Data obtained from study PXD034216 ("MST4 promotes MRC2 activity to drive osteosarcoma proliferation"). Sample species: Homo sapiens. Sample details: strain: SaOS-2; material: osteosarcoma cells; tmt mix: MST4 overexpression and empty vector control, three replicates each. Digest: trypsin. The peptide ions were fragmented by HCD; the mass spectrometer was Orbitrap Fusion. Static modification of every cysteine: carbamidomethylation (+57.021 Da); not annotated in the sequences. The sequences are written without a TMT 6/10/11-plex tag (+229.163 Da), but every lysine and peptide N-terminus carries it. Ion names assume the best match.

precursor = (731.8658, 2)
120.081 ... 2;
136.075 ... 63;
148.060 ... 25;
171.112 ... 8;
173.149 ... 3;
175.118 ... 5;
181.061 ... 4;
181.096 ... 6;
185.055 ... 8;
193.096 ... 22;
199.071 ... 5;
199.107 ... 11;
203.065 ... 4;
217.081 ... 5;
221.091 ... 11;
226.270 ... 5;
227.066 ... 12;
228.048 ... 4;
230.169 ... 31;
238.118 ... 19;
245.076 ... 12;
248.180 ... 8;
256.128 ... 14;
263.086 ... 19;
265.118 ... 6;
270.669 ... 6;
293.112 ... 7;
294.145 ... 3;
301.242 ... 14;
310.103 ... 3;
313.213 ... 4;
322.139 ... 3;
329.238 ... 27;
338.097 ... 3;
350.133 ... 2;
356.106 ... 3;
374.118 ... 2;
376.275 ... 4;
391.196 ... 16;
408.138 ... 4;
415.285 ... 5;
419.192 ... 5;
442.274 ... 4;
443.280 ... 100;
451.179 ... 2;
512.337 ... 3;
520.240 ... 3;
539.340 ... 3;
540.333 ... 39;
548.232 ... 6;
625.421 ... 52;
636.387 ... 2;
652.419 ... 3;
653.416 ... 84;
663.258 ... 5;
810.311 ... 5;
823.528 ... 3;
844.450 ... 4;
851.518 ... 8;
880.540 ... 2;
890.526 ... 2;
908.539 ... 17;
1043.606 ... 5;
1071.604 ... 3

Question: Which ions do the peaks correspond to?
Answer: 148.060 -> y1, 263.086 -> y2, 810.311 -> y7, 329.238 -> b1, 443.280 -> b2, 540.333 -> b3, 653.416 -> b4, 851.518 -> b6, 908.539 -> b7, 1071.604 -> b8, 245.076 -> y2-H2O, 374.118 -> y3-H2O, 636.387 -> b4-NH3, 890.526 -> b7-H2O, 301.242 -> a1, 415.285 -> a2, 512.337 -> a3, 625.421 -> a4, 880.540 -> a7, 1043.606 -> a8, 171.112 -> int PT-CO, 181.096 -> int PT-H2O, 193.096 -> int GY-CO, 199.107 -> int PT, 221.091 -> int GY, 238.118 -> int PTG-H2O, 256.128 -> int PTG, 265.118 -> int YE-CO, 293.112 -> int YE, 322.139 -> int TGY, 350.133 -> int GYE, 408.138 -> int YED, 419.192 -> int PTGY, 451.179 -> int TGYE, 548.232 -> int PTGYE, 663.258 -> int PTGYED, 136.075 -> imm Y, 230.169 -> intact tag

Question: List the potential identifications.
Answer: VNPLPTGYEDE, 0.99

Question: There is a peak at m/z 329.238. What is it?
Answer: At m/z 329.238: b1, corresponding to the first residue (V), charge 1+.

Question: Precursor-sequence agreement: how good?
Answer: The calculated m/z equals 731.8668; accordingly, the error equals -1.4 ppm.

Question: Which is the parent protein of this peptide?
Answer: Cytochrome c oxidase subunit 6A1, mitochondrial (COX6A1, P12074), residues 99 to 109.

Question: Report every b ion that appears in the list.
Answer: b1, b2, b3, b4, b6, b7 and b8.